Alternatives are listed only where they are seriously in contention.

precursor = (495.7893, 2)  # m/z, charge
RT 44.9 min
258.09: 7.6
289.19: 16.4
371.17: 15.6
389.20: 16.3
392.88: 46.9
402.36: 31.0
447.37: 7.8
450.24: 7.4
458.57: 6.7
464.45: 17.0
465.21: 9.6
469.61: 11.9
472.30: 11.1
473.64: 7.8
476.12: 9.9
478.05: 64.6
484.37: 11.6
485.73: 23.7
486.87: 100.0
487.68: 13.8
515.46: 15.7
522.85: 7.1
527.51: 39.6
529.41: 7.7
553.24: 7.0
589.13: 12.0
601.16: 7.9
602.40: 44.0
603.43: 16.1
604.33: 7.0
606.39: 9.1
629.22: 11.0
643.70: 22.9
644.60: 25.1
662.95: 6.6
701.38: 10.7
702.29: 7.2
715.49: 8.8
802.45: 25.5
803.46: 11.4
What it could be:
  TSSLSILNR (99%)
Modified residues: none
Molecular formula: C41H75N13O15
Calculated monoisotopic mass: 989.5506 Da
Precursor mass error: +13.6 ppm
Intensity explained: 49%
Backbone bonds with an ion: 6 of 8
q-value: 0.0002
Precursor neutral mass: 989.564 Da
Stretches of unproven order: T1-S2, N8-R9
Explained peaks: 289.19: y2, 402.36: y3, 515.46: y4, 602.40: y5, 715.49: y6, 802.45: y7, 389.20: b4, 476.12: b5, 392.88: y7-H2O^2+, 258.09: b3-H2O, 371.17: b4-H2O, 486.87: parent-H2O^2+, 603.43: y5 13C, 803.46: y7 13C

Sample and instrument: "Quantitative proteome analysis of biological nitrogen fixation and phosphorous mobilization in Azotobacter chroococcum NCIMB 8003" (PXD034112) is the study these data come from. Conditions of this sample: organism: Azotobacter chroococcum; strain: NCIMB 8003; material: cells. The peptides result from digestion with trypsin. The instrument was Orbitrap Fusion, and the fragmentation method was CID. Fragments were measured at unit resolution, so match them within 0.5 m/z.